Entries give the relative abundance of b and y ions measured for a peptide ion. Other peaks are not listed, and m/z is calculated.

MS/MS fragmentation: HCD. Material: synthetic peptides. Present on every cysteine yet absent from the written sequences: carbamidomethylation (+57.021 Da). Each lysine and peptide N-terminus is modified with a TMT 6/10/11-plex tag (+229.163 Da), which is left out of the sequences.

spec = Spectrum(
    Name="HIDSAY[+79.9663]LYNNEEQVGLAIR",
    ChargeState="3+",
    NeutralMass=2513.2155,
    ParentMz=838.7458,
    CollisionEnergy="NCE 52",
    peakList=[(175.119, 360, "y1"), (184.118, 60, "b1(2+)"), (240.660, 20, "b2(2+)"), (288.203, 70, "y2"), (298.174, 340, "b3(2+)"), (341.690, 320, "b4(2+)"), (359.240, 100, "y3"), (367.229, 1000, "b1"), (377.208, 50, "b5(2+)"), (472.324, 30, "y4"), (480.313, 220, "b2"), (498.723, 40, "b6(2+)"), (529.346, 160, "y5"), (595.340, 520, "b3"), (628.414, 60, "y6"), (682.372, 300, "b4"), (753.409, 240, "b5"), (756.473, 40, "y7"), (885.515, 30, "y8"), (996.439, 50, "b6"), (1014.558, 10, "y9"), (1128.601, 10, "y10")]
)

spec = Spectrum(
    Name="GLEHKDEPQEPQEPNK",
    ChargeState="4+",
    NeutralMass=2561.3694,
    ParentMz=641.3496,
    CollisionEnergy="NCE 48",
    peakList=[(287.192, 130, "b1"), (294.189, 160, "y3(2+)"), (333.692, 140, "b4(2+)"), (341.883, 90, "b5(3+)"), (376.276, 480, "y1"), (380.226, 550, "b6(3+)"), (400.276, 170, "b2"), (423.240, 250, "b7(3+)"), (455.591, 140, "b8(3+)"), (490.319, 530, "y2"), (512.321, 170, "b5(2+)"), (529.318, 480, "b3"), (541.291, 10, "b10(3+)"), (569.835, 810, "b6(2+)"), (587.371, 1000, "y3"), (666.377, 100, "b4"), (682.882, 60, "b8(2+)"), (716.414, 110, "y4"), (746.912, 120, "b9(2+)"), (811.433, 50, "b10(2+)"), (844.473, 20, "y5"), (941.525, 30, "y6"), (1138.662, 20, "b6"), (1267.705, 10, "b7")]
)

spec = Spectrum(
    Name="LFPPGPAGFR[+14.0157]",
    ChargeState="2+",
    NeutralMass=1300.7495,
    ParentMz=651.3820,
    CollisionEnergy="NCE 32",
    peakList=[(189.135, 280, "y1"), (343.254, 880, "b1"), (358.198, 30, "y7(2+)"), (393.224, 10, "y3"), (406.724, 160, "y8(2+)"), (480.259, 20, "y9(2+)"), (490.323, 990, "b2"), (561.314, 20, "y5"), (587.375, 60, "b3"), (618.336, 70, "y6"), (715.389, 210, "y7"), (741.450, 130, "b5"), (812.441, 1000, "y8"), (909.540, 40, "b7"), (959.510, 400, "y9"), (966.561, 60, "b8"), (1113.629, 90, "b9")]
)

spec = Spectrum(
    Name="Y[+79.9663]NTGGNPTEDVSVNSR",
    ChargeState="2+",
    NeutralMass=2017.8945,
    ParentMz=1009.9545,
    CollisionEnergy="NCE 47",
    peakList=[(175.119, 820, "y1"), (262.151, 300, "y2"), (376.194, 210, "y3"), (473.200, 570, "b1"), (475.262, 170, "y4"), (562.294, 190, "y5"), (587.243, 450, "b2"), (661.363, 1000, "y6"), (688.290, 130, "b3"), (745.312, 150, "b4"), (776.390, 200, "y7"), (802.333, 200, "b5"), (905.432, 60, "y8"), (916.376, 690, "b6"), (1103.533, 150, "y10")]
)